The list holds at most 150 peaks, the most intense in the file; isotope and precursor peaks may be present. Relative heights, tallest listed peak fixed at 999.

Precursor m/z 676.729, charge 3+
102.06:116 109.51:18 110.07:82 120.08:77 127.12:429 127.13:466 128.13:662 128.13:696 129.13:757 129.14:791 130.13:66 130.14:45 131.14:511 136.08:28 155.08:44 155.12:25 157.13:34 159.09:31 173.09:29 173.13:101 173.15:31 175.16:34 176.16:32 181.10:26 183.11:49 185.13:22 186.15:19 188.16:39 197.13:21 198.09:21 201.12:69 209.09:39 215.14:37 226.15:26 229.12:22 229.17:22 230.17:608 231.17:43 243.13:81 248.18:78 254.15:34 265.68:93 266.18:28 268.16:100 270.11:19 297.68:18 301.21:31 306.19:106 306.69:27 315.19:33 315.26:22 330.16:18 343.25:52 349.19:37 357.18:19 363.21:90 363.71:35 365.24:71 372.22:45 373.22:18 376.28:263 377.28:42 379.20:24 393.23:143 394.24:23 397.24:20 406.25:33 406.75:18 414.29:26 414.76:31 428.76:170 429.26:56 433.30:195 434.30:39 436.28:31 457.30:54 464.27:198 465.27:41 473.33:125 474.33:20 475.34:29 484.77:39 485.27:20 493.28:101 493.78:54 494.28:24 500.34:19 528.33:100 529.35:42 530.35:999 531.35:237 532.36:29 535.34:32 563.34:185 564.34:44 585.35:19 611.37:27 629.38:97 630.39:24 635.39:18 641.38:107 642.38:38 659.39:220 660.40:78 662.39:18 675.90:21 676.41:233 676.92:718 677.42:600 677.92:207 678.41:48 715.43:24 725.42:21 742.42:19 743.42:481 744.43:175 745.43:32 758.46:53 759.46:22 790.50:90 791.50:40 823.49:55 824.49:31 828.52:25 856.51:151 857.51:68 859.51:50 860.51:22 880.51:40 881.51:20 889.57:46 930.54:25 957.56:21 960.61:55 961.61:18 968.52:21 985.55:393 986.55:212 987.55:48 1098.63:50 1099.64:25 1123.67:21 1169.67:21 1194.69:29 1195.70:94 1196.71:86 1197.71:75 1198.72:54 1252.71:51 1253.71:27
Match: [+229.1629]-LNATNIELATVEPGK[+229.1629] (confidence 0.99)
PTMs: a TMT 6/10/11-plex tag on the N-terminus and a TMT 6/10/11-plex tag on K15 | Formula: C84[13C]8H156N20[15N]2O28 | Matched intensity: 66% | Backbone bonds with an ion: 14 of 14 | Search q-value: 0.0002 | Measured neutral mass: 2027.165 Da | Stretches of unproven order: none
Fragment matches: y1 = 376.28, y2 = 433.30, y3 = 530.35, y3 2+ = 265.68, y4 = 659.39, y5 = 758.46, y6 = 859.51, y7 = 930.54, b1 = 343.25, b2 = 457.30, b3 = 528.33, b4 = 629.38, b5 = 743.42, b6 = 856.51, b7 = 985.55, b8 = 1098.63, b9 = 1169.67, y4-H2O = 641.38, b4-H2O = 611.37, b5-H2O = 725.42, b7-NH3 = 968.52, b10-H2O = 1252.71, a1 = 315.26, a3 = 500.34, a5 = 715.43, a6 = 828.52, a7 = 957.56, int. PG = 155.08, int. LA-CO = 157.13, int. AT = 173.09, int. TV-CO = 173.13, int. TV-H2O = 183.11, int. LA = 185.13, int. TV = 201.12, int. IE-CO = 215.14, int. VE = 229.12, int. IE = 243.13, int. TVE = 330.16, int. NIE = 357.18, imm E = 102.06, cleaved tag = 230.17, reporter = 127.12, reporter = 127.13, reporter = 128.13, reporter = 128.13, reporter = 129.13, reporter = 129.14, reporter = 130.13, reporter = 130.14, reporter = 131.14, cleaved tag M+1 = 231.17, y3 2+ M+1 = 266.18, y1 M+1 = 377.28, y2 M+1 = 434.30, y3 M+1 = 531.35, y3 M+2 = 532.36, b4 M+1 = 630.39, y4-H2O M+1 = 642.38, y4 M+1 = 660.40, b5 M+1 = 744.43, b5 M+2 = 745.43, y5 M+1 = 759.46, b6 M+1 = 857.51, y6 M+1 = 860.51, b7 M+1 = 986.55, b7 M+2 = 987.55, b8 M+1 = 1099.64, b10-H2O M+1 = 1253.71

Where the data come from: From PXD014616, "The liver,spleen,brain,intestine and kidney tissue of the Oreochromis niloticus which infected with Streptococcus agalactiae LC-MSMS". In terms of species, the sample is from Oreochromis niloticus niloticus. Cleavage enzyme: trypsin. Acquisition details: instrument Q Exactive, fragmentation HCD.